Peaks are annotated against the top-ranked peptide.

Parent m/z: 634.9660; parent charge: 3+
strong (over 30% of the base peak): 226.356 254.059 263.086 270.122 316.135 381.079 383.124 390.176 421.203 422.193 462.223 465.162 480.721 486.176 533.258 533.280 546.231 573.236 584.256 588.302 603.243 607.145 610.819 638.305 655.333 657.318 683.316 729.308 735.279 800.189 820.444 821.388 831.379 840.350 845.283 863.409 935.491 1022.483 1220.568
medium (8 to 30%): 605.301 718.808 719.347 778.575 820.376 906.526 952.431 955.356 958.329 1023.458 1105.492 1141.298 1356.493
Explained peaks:
y4 462.223
y5 +A 533.258
y6 +W 719.347
y7 +T 820.376
y11 1220.568
b4 584.256
b5 +V 683.316
y10-H2O 1105.492
b7-H2O 863.409
a5 655.333
Candidates:
1) C[+57.0215]FLYVPTAMTWADAEK [90%]
Precursor mass error: +3.7 ppm
Bond coverage: 6 of 15
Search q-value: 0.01
Source protein: C-type lectin domain-containing protein (LOC116053087, A0A8C9WW72)
Protein positions: 117-132

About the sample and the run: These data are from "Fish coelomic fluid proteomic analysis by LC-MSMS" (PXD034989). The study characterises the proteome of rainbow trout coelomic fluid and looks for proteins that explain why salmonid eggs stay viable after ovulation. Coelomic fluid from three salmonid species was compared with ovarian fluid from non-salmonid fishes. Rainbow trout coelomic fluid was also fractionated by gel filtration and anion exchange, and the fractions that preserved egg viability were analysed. Protease used: trypsin. Analysis was carried out on timsTOF Pro.